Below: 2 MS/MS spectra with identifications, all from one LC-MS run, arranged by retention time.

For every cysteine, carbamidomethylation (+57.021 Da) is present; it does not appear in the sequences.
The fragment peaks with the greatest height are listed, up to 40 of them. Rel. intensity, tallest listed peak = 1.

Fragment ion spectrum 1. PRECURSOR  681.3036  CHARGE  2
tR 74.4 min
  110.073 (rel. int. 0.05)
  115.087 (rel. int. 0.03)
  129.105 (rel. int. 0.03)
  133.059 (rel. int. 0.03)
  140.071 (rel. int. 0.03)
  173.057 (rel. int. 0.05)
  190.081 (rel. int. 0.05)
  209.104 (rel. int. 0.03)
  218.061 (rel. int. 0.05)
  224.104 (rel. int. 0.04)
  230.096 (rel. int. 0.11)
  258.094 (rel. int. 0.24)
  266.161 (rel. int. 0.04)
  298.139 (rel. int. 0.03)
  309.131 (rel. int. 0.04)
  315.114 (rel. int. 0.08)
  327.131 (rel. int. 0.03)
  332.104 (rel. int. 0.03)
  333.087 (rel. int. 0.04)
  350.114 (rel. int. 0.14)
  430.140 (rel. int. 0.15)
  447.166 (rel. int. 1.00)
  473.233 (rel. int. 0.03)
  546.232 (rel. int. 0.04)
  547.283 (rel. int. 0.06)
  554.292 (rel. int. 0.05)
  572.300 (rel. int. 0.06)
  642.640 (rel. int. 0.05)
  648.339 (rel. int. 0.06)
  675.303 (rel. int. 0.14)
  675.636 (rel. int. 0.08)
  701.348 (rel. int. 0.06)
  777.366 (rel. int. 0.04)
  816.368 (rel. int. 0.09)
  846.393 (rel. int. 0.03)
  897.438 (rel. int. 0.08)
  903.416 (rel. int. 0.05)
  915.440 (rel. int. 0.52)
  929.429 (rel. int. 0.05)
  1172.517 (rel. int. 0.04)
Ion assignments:
133.059 y1
173.057 y2-NH3
190.081 y2
333.087 y3-NH3
350.114 y3
430.140 y4-NH3
447.166 y4
473.233 b4
546.232 y5
554.292 b5-H2O
572.300 b5
701.348 b6
816.368 b7
897.438 b8-H2O
915.440 b8
1172.517 b10
Proposed peptide: KQESVEDVPCGN (confidence 0.99)
Bond coverage: 8 of 11

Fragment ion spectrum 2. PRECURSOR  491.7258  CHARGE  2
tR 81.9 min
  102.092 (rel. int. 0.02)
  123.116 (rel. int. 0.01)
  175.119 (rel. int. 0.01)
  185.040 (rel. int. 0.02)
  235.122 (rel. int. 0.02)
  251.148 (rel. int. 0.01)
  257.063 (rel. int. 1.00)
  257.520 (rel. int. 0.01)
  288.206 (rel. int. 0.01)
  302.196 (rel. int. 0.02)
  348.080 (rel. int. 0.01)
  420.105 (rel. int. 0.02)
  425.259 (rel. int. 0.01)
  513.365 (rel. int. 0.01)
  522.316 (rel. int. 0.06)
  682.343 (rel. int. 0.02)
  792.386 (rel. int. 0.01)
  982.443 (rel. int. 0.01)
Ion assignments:
175.119 y1
288.206 y2
425.259 y3
522.316 y4
682.343 y5
Proposed peptide: GDQCPHLR (confidence 0.90)
Bond coverage: 5 of 7

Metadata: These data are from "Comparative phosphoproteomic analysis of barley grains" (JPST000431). The sample: organism: Hordeum vulgare; material: seed embryo; extract: phosphopeptide enrichment (HAMMOC). The digestion used trypsin. Instrument | TripleTOF 5600.